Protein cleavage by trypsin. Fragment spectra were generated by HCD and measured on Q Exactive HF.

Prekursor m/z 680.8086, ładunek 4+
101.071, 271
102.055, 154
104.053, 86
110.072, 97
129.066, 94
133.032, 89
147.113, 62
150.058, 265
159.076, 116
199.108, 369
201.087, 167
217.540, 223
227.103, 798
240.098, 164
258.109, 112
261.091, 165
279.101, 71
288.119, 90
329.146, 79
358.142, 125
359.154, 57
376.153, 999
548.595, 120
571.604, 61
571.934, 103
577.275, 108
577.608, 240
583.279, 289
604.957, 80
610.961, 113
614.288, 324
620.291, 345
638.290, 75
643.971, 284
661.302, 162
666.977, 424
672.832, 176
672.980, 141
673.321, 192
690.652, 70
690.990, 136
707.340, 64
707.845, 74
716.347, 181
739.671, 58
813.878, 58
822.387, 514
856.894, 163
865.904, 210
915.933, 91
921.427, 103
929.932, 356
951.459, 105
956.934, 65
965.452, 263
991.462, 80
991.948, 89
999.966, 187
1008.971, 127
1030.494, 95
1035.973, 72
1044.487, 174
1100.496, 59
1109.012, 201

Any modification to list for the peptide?
No, none.

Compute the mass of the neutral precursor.
Mass (neutral) 2719.205 Da, computed as (m/z − 1.00728) × 4.

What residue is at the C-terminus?
Methionine, M.

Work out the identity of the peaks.
150.058 (y1 +M); 279.101 (y2 +E); 376.153 (y3 +P); 672.832 (b10++); 716.347 (b11++ +S); 822.387 (b13++ +PD); 548.595 (b13+++); 865.904 (b14++ +S); 577.608 (b14+++); 929.932 (b15++ +Q); 620.291 (b15+++); 965.452 (b16++ +A); 643.971 (b16+++); 1008.971 (b17++ +S); 672.980 (b17+++); 1044.487 (b18++ +A); 1109.012 (b19++ +E); 739.671 (b19+++); 261.091 (y2-H2O); 358.142 (y3-H2O); 707.340 (b11-H2O++); 813.878 (b13-NH3++); 856.894 (b14-H2O++); 921.427 (b15-NH3++); 956.934 (b16-NH3++); 999.966 (b17-H2O++); 1035.973 (b18-NH3++); 1100.496 (b19-NH3++); 101.071 (a1); 159.076 (internal AS); 199.108 (internal PE-CO); 201.087 (internal AE); 227.103 (internal PE); 240.098 (internal EQ-H2O); 258.109 (internal EQ); 288.119 (internal SAE); 329.146 (internal AEQ); 359.154 (internal ASAE); 102.055 (E immonium); 104.053 (M immonium); 110.072 (H immonium); 707.845 (b11-H2O++ isotope)

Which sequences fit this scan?
QRTNFHQRFESPDSQASAEQPEM (0.99)

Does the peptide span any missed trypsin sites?
2 missed, following R2 and R8.